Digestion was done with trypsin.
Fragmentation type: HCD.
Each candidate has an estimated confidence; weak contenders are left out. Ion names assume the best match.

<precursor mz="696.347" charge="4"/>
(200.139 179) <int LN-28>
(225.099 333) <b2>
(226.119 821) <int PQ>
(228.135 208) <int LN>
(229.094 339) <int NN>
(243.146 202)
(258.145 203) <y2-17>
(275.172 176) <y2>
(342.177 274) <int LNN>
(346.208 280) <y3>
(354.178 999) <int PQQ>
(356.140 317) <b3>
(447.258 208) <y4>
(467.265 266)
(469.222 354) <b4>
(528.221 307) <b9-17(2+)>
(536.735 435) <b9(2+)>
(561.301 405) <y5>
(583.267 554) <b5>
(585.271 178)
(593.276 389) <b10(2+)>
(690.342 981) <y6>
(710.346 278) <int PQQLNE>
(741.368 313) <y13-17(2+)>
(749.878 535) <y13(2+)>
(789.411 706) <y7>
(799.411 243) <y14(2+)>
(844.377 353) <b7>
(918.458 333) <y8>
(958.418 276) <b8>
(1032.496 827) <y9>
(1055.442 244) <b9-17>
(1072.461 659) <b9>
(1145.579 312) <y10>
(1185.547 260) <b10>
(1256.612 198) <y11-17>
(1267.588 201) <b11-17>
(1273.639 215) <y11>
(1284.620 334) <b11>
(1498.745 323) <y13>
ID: HSMLNNFNNIVPQQLNEVENTAQK
Assignment confidence: high
Chemical formula: C118H188N36O40S | Calculated mass: 2781.3504 Da | Intensity explained: 96% | Backbone bonds with an ion: 19 of 23